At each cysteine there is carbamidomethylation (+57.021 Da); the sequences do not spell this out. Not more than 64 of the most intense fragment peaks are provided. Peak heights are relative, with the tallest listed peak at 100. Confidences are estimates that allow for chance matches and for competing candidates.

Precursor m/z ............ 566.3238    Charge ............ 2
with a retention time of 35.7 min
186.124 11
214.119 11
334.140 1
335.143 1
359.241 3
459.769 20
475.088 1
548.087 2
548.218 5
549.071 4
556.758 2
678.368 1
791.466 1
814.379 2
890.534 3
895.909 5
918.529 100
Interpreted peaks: 186.124 is a2, 214.119 is b2, 459.769 is y8^2, 918.529 is y8
Peptide: NVPDYLVALK (prob. 60%); alternatively anything else (prob. 40%)

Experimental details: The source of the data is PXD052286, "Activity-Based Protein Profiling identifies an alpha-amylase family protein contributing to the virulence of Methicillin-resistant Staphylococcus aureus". Derived from Staphylococcus aureus. Live cells labelled with biotinylated probes (2 µM) or DMSO, lysed in RIPA, streptavidin enrichment, on-bead trypsin digestion, C18 cleanup; nanoLC C18 60 min gradient, Orbitrap Exploris 480 DDA Top20; Proteome Discoverer 2.5. The sample: strain: USA300 JE2; material: cells; medium: tryptic soy agar with 100 mM MgCl2; time: 24 h growth; extract: streptavidin enrichment of probe-labelled proteins. Proteins were digested with trypsin. Peptides were fragmented with CID.